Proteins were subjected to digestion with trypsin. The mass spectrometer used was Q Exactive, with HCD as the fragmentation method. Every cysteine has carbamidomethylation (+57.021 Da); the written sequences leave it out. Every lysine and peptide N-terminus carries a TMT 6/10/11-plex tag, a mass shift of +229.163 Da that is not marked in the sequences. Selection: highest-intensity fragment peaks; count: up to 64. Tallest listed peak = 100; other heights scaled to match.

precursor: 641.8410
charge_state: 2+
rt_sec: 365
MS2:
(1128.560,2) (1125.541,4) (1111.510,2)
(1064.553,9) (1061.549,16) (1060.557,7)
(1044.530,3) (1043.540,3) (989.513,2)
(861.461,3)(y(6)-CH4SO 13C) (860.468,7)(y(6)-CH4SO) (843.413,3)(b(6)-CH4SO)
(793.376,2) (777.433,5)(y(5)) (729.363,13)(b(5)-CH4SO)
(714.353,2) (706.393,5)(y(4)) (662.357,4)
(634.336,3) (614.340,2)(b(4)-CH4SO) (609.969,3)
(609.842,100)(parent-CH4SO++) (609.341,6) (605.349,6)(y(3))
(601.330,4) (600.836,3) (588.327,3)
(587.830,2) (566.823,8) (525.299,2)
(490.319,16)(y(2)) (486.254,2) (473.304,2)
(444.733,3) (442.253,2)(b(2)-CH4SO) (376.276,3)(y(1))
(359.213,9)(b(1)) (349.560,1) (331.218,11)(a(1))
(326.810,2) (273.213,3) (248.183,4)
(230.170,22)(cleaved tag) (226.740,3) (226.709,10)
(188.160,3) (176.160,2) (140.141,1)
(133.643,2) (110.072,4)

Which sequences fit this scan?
{"EM[+15.9949]ATDNK": 0.90}

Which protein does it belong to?
Heat shock 70 kDa protein 10, mitochondrial (HSP70-10, Q9LDZ0), residues 495 to 501 (not unique: other genes encoding it, 4).